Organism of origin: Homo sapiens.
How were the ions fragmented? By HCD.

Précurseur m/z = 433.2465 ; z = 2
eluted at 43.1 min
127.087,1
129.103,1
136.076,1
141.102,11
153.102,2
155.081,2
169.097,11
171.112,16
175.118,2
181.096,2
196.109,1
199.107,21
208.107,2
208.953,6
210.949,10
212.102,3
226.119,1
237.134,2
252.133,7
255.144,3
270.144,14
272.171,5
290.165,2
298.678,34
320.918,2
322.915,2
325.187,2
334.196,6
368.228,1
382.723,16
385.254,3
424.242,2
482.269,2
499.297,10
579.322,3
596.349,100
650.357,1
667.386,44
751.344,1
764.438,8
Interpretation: TPAPNLPR
Estimated confidence: 99%
Other candidates: none close
PTMs: none
Chemical formula: C38H64N12O11
Precursor mass error: -3.8 ppm
Cleavages seen: 7 of 7
From protein: Multivesicular body subunit 12B (MVB12B, Q9H7P6)
Organism: Homo sapiens
Stretches of unproven order: none
Peak assignments: y5 at 596.35 | y6 at 667.39 | y5 2+ at 298.68 | b2 at 199.11 | y7 2+ at 382.72 | a2 at 171.11 | b3 at 270.14 | internal PA at 169.10 | internal PA-CO at 141.10 | y4 at 499.30 | y7 at 764.44 | b3-H2O at 252.13 | y6 2+ at 334.20 | y2 at 272.17 | y2-NH3 at 255.14 | y3 at 385.25 | y5-NH3 at 579.32 | internal PN at 212.10 | internal PNL at 325.19 | b2-H2O at 181.10 | y5-NH3 2+ at 290.17 | precursor-H2O 2+ at 424.24 | y1 at 175.12 | y4-NH3 at 482.27 | y3-NH3 at 368.23 | y6-NH3 at 650.36